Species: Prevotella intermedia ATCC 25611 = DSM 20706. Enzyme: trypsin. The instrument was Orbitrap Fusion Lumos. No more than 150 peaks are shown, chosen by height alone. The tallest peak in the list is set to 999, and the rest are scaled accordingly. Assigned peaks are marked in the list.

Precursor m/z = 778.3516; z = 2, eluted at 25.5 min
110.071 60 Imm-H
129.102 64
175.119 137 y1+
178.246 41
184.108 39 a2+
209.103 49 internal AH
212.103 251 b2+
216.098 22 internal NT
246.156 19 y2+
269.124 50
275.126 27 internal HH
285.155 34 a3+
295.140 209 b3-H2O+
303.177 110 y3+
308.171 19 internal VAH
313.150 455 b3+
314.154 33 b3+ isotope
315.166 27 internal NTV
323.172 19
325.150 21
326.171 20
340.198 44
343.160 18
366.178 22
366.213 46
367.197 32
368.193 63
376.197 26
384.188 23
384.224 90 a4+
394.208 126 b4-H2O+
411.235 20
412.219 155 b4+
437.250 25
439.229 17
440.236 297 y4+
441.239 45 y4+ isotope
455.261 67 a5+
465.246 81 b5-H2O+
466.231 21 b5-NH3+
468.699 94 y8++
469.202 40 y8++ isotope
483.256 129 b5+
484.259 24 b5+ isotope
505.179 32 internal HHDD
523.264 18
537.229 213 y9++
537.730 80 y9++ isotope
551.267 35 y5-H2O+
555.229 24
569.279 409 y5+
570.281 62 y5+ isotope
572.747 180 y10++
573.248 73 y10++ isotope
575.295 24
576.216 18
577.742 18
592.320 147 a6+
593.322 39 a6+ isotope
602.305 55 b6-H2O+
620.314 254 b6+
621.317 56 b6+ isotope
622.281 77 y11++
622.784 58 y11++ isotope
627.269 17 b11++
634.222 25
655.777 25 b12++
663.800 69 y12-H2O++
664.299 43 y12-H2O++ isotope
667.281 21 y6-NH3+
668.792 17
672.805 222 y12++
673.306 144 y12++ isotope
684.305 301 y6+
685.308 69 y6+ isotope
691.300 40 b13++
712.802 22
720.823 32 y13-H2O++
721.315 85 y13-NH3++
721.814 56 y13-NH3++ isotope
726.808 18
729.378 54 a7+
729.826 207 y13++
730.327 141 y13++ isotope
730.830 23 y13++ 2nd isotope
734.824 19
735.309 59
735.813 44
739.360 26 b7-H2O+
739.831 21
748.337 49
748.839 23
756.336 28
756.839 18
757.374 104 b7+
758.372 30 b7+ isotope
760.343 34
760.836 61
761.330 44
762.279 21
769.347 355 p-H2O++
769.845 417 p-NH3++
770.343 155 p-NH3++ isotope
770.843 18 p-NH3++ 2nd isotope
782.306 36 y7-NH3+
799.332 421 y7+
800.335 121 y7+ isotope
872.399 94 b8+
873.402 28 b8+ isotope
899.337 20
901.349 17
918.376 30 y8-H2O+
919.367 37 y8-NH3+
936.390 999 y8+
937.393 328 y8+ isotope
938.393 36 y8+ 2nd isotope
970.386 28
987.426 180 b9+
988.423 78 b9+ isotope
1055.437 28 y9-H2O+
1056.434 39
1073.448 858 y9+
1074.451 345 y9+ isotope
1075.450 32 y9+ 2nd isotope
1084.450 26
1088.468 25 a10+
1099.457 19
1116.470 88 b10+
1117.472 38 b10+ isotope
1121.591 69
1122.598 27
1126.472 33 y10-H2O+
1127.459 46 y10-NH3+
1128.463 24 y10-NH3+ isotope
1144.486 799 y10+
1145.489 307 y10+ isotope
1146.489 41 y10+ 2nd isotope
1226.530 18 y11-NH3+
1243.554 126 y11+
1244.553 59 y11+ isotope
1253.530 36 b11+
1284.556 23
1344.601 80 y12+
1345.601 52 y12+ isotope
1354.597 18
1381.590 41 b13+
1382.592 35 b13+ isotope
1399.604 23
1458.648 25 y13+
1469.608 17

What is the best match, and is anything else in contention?
PNTVAHHDDEHGAR 99%

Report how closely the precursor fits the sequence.
Theory gives m/z 778.3535; the error is then -2.4 ppm.

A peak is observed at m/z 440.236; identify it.
The ion y4+ accounts for m/z 440.236: the last 4 residues (HGAR), charge 1+.